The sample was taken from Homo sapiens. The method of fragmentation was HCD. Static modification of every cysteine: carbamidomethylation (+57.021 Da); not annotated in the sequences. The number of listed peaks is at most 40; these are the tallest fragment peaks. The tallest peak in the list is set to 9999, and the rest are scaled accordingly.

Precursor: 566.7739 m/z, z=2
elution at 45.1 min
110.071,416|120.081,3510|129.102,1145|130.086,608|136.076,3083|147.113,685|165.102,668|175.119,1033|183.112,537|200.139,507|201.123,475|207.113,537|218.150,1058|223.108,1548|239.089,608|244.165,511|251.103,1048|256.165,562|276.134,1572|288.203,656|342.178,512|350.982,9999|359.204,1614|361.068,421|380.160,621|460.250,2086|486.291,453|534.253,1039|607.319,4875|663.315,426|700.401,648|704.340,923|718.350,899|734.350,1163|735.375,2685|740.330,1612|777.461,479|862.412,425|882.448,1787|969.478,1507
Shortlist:
1. YSFQFTPSR 99%
Mods: none
Error: -1.5 ppm
Share of listed intensity explained: 52%
Precursor neutral mass: 1131.533 Da
Annotation: 120.081 = imm. F; 136.076 = imm. Y; 175.119 = y1; 223.108 = a2; 251.103 = b2; 276.134 = int(FQ); 342.178 = y3-NH3; 359.204 = y3; 380.160 = b3-H2O; 460.250 = y4; 607.319 = y5; 718.350 = y6-NH3; 735.375 = y6; 882.448 = y7; 969.478 = y8